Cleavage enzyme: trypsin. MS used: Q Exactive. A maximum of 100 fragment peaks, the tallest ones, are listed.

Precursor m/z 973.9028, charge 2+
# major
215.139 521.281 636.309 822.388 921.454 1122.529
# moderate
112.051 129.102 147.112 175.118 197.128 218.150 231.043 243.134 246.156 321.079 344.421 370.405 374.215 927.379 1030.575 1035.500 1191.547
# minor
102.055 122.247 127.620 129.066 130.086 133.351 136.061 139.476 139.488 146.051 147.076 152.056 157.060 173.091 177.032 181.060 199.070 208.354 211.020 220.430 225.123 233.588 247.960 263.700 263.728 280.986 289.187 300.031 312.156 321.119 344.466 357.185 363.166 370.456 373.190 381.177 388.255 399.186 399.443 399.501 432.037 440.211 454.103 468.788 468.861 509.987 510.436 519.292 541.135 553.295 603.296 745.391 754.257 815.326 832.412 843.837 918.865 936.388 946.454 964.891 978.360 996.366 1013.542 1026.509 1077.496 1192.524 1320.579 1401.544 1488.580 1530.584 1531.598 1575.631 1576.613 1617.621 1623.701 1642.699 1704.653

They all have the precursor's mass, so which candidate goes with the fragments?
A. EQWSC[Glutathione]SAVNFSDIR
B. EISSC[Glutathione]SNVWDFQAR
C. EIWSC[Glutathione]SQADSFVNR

The answer is B, EISSC[Glutathione]SNVWDFQAR.

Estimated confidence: high
Identified fragments: 822.388 y6, 521.281 y4, 636.309 y5, 215.139 a2, 1122.529 y9, 921.454 y7, 1035.500 y8, 175.118 y1, 374.215 y3, 246.156 y2, 243.134 b2, 399.186 b4-H2O, 1704.653 y12, 964.891 parent-H2O++, 225.123 b2-H2O, 1617.621 y11, 357.185 y3-NH3, 312.156 b3-H2O, 102.055 a1, 1531.598 y10 isotope, 1530.584 y10, 843.837 y12-H2O++